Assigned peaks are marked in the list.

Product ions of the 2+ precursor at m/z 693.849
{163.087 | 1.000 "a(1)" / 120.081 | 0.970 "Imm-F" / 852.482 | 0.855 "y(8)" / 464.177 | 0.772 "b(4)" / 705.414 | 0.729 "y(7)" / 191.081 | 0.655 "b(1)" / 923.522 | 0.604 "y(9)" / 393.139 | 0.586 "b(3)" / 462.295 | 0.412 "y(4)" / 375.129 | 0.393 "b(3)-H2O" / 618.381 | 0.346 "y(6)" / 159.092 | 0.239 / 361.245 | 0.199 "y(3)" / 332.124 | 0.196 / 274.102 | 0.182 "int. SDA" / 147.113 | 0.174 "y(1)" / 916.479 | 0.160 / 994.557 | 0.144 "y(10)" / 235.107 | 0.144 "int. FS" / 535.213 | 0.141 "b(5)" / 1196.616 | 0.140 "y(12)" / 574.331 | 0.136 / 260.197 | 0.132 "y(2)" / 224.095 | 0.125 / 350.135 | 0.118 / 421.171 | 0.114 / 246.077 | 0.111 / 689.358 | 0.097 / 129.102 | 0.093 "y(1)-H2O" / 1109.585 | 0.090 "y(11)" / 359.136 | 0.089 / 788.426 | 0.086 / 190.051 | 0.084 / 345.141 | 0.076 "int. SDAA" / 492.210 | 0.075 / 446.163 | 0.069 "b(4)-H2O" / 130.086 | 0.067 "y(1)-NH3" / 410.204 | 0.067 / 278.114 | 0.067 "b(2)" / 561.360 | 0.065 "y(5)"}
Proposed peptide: (+43.01)-FSDAAFSGVTTLK (confidence 90%)
Modified residues: carbamylation on the N-terminus
Elemental formula: C62H95N15O21
Calculated monoisotopic mass: 1385.6827 Da
Cleavages seen: 12 of 12
Protein match: Chondroadherin (Chad, O55226)
Precursor neutral mass: 1385.683 Da
Residues whose order the peaks leave open: none

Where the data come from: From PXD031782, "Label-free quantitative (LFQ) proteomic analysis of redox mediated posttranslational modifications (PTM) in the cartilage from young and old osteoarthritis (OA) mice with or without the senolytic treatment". Sample from Mus musculus. Conditions of this sample: strain: C57BL/6; material: knee joint cartilage; health: osteoarthritis (anterior cruciate ligament transection). The digest was prepared with trypsin. Spectrometer: Q Exactive HF.